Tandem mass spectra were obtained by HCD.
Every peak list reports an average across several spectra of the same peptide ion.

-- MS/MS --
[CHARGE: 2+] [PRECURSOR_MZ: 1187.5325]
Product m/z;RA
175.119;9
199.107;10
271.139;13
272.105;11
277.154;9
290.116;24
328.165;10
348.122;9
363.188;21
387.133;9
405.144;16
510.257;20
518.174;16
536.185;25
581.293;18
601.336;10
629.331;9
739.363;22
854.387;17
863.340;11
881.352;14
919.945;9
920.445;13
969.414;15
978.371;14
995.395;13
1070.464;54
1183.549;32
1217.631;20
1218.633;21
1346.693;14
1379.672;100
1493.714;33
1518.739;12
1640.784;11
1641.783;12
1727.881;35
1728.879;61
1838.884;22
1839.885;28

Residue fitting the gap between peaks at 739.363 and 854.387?
With a residue mass of 115.027, aspartate (D) matches the gap of 115.024.

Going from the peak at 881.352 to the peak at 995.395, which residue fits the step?
The gap comes to 114.043. The residue that fits is asparagine (N), residue mass 114.043.

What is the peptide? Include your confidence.
MGTMDPTFNPVITDDSAAFSEK (probable)

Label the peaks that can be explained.
199.107 (internal PT), 272.105 (b3-18), 290.116 (b3), 348.122 (internal TMD), 363.188 (y3), 405.144 (internal GTMD), 510.257 (y4), 518.174 (b5-18), 536.185 (b5), 581.293 (y5), 739.363 (y7), 854.387 (y8), 863.340 (b8-18), 881.352 (b8), 919.945 (y17(2+)), 920.445 (y17(2+) 13C), 969.414 (y9), 978.371 (b9-17), 995.395 (b9), 1070.464 (y10), 1183.549 (y11), 1379.672 (y13), 1493.714 (y14), 1640.784 (y15), 1641.783 (y15 13C), 1838.884 (y17), 1839.885 (y17 13C)

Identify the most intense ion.
You are looking at y13 at m/z 1379.672, which corresponds to the last 13 residues (PVITDDSAAFSEK), charge 1+.

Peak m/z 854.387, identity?
For m/z 854.387, the assignment is y8: the last 8 residues (DSAAFSEK), charge 1+.

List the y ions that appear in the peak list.
y3, y4, y5, y7, y8, y9, y10, y11, y13, y14, y15 and y17.